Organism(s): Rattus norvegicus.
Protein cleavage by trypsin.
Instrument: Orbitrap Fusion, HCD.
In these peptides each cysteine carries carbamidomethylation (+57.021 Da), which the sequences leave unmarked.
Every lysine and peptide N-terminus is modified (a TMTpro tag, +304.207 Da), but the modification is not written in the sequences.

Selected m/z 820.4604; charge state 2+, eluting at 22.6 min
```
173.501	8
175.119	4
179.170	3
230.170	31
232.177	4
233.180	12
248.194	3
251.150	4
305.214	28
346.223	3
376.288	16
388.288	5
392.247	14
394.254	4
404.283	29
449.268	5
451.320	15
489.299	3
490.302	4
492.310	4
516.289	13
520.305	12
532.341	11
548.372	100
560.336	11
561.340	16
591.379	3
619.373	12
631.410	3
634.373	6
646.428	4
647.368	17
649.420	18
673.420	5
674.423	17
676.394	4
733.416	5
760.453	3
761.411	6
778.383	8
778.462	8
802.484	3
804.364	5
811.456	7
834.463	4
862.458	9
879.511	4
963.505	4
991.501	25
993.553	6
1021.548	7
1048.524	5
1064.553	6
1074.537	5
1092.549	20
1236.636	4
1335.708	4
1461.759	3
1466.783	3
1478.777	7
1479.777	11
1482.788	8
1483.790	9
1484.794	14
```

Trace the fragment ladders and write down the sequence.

The precursor sits at m/z 820.4604 with charge 2+, so the neutral mass is 1638.906 Da.

y series (read from the C-terminus; start 19.018, water plus a proton):
y1 451.320: +432.302 = K(+304.21)
y2 548.372: +97.052 = P
y3 649.420: +101.048 = T
y4 778.462: +129.042 = E
y5 879.511: +101.049 = T
y6 993.553: +114.042 = N
y8 1236.636: +243.083 = maybe D + Q, or E + N, or G + W; order not shown
The gap from the last y ion to the whole peptide (MH+) is 403.28, which corresponds to V with the terminal +304.21

From a start of one proton (1.007), the b ions read from the N-terminal end:
b1 404.283: +403.276 = V with the terminal +304.21
b2 532.341: +128.058 = Q
b3 647.368: +115.027 = D
b4 761.411: +114.043 = N
b5 862.458: +101.047 = T
b6 991.501: +129.043 = E
b7 1092.549: +101.048 = T
What remains between the final b ion and the whole peptide (MH+, less water)? 529.35 = maybe K(+304.21) + P; order not shown

It matches VQDNTETPK, which is 1638.907 Da by calculation.

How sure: secure, 99%
Fragment matches: 305.214 tag ion; 376.288 a1; 404.283 b1; 451.320 y1; 532.341 b2; 548.372 y2; 619.373 a3; 631.410 y3-H2O; 647.368 b3; 649.420 y3; 733.416 a4; 760.453 y4-H2O; 761.411 b4; 778.462 y4; 811.456 prec-H2O²⁺; 834.463 a5; 862.458 b5; 879.511 y5; 963.505 a6; 991.501 b6; 993.553 y6; 1064.553 a7; 1074.537 b7-H2O; 1092.549 b7; 1236.636 y8